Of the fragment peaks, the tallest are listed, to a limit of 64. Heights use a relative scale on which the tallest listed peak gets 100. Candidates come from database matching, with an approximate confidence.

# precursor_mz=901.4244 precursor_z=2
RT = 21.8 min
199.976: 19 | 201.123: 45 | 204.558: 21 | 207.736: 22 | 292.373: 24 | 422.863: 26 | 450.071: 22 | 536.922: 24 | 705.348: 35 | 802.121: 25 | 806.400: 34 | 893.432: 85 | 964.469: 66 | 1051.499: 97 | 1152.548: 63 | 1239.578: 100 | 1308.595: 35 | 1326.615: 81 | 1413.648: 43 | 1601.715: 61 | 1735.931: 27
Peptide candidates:
* TVSTSSSTSASTSASSPTR - very high
Modified residues: none; Error: +0.3 ppm; Share of listed intensity explained: 78%; Backbone bonds with an ion: 10 of 18; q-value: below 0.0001; Species: Chaetomium thermophilum; Residues whose order the peaks leave open: T1-V2, S3-T4, S13-R19
What each peak is: 1239.578 y13, 1051.499 y11, 893.432 y9, 1326.615 y14, 964.469 y10, 1152.548 y12, 1601.715 y17, 201.123 b2, 1413.648 y15, 705.348 y7, 1308.595 y14-H2O, 806.400 y8

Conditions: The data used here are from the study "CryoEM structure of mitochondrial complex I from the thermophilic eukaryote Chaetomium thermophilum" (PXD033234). Origin (species): Thermochaetoides thermophila. Recorded for this sample: material: purified mitochondrial complex I. Digestion: trypsin. Recorded with HCD fragmentation (instrument: Orbitrap Fusion Lumos).